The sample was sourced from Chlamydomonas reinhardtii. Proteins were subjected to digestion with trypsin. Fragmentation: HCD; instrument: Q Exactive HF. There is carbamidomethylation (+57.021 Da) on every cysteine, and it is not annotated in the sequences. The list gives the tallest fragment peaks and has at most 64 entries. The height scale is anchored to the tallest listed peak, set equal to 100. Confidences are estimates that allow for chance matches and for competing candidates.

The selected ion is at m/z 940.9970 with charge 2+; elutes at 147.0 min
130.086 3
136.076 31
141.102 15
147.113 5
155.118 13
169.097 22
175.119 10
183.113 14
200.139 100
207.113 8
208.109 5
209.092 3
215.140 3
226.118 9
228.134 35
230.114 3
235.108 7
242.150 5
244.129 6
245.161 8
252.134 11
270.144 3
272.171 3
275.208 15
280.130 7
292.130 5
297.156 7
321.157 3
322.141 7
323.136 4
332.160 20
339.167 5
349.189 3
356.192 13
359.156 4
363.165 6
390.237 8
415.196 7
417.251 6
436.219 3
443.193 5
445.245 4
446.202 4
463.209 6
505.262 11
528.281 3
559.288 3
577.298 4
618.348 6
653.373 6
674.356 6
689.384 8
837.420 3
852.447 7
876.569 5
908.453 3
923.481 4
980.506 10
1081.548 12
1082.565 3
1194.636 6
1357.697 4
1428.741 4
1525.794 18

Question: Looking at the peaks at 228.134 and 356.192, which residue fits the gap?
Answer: Difference 128.058, in line with glutamine (Q) (residue mass 128.059).

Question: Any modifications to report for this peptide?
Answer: Nope.

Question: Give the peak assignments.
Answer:
y1-NH3 130.086
imm Y 136.076
internal-PA-CO 141.102
y1 147.113
internal-PA 169.097
a2 200.139
internal-AY-CO 207.113
internal-LT 215.140
internal-QP 226.118
b2 228.134
internal-TGA 230.114
internal-AY 235.108
internal-IQ 242.150
internal-DK 244.129
y2 275.208
internal-GAY 292.130
internal-QPA 297.156
internal-PAY 332.160
b3-NH3 339.167
b3 356.192
internal-DDK 359.156
internal-GAYA 363.165
y3 390.237
b4-NH3 436.219
internal-PAYL 445.245
y4 505.262
y5 618.348
y6 689.384
y7 852.447
y8 923.481
y9 980.506
y10 1081.548
y11 1194.636
y12 1357.697
y13 1428.741
y14 1525.794

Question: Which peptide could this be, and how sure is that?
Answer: NIQPAYLTGAYAIDDKK (prob. 0.99)

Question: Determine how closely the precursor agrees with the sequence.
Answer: From the calculated m/z, 940.9913, an error of +6.1 ppm follows.

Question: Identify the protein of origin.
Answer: Uncharacterized protein (CHLRE_09g392867v5, A0A2K3DCH9), residues 1685 to 1701 (not unique: other genes encoding it, 1).

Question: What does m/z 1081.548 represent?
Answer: The peak at m/z 1081.548 comes from y10, that is, the last 10 residues (TGAYAIDDKK), charge 1+.

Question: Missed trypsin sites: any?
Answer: The chain stayed uncut after K16, which makes 1.